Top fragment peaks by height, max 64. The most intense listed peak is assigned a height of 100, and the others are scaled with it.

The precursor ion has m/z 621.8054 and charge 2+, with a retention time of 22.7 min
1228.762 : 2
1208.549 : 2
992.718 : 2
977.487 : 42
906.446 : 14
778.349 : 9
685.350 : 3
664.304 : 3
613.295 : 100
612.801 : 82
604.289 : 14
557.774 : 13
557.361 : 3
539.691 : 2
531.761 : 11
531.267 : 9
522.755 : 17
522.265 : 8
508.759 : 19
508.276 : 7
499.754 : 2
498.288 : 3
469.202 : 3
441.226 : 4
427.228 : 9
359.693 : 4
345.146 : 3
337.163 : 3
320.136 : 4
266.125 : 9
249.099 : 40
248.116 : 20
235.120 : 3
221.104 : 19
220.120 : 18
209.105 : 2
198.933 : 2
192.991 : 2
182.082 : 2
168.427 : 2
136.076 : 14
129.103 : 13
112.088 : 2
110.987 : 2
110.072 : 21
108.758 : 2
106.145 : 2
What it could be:
* QHAKNRYYY [99%]
PTMs: none; Monoisotopic mass: 1241.5942 Da; Mass error: +1.7 ppm; Cleavages seen: 7 of 8; From protein: NADH dehydrogenase [ubiquinone] 1 beta subcomplex subunit 10 (NDUFB10, O96000); Residues: 49-57; Organism: Homo sapiens
Interpreted peaks:
ion	m/z
parent-NH3²⁺	613.295
parent-H2O²⁺	612.801
y7	977.487
b2-NH3	249.099
immonium H	110.072
b2-H2O	248.116
b8-NH3²⁺	522.755
immonium Y	136.076
y6	906.446
y8²⁺	557.774
y5	778.349
b8²⁺	531.267
b2	266.125
b8-H2O²⁺	522.265
b6-NH3²⁺	359.693
b7-NH3²⁺	441.226
b3-NH3	320.136
b3	337.163
y2	345.146
y4	664.304
y1	182.082
internal HA	209.105
immonium R-NH3	112.088

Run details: The sample was taken from Homo sapiens. Recorded for this sample: material: cells; extract: HLA class I bound peptides (immunoprecipitation); method: Q Exactive. Peptide fragmentation: HCD.